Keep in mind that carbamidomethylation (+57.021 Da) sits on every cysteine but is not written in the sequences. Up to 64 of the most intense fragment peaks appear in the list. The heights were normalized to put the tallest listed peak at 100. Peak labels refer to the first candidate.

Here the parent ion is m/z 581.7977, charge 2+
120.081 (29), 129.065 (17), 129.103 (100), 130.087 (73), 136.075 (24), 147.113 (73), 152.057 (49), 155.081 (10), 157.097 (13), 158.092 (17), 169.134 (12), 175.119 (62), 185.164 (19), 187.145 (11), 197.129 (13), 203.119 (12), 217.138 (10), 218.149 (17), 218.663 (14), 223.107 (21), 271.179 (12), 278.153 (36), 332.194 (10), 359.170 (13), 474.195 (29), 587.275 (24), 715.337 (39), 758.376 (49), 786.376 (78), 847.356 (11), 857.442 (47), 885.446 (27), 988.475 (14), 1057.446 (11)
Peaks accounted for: 147.11 = y1, 278.15 = y2, 359.17 = b3, 474.20 = b4, 587.28 = b5, 715.34 = b6, 786.38 = b7, 885.45 = b8, 129.10 = y1-H2O, 130.09 = y1-NH3, 758.38 = a7
Peptide: SRDDLQAVMK [very strong]
Error: -0.3 ppm
Explained intensity: 54%
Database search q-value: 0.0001
From protein: Nucleotide-binding protein PMI0103 (PMI0103, B4EU40)
Location: 136-145
Organism: Proteus mirabilis
Observed mass: 1161.581 Da
Stretches of unproven order: S1-D3

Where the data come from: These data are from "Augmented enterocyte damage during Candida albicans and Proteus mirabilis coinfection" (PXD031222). Organisms in this study: Candida albicans and Proteus mirabilis HI4320. Conditions of this sample: strain: HI4320; medium: KBM cell culture medium; treatment: none (unconditioned medium); time: 5 h. Digest: trypsin. Data were collected on Q Exactive HF.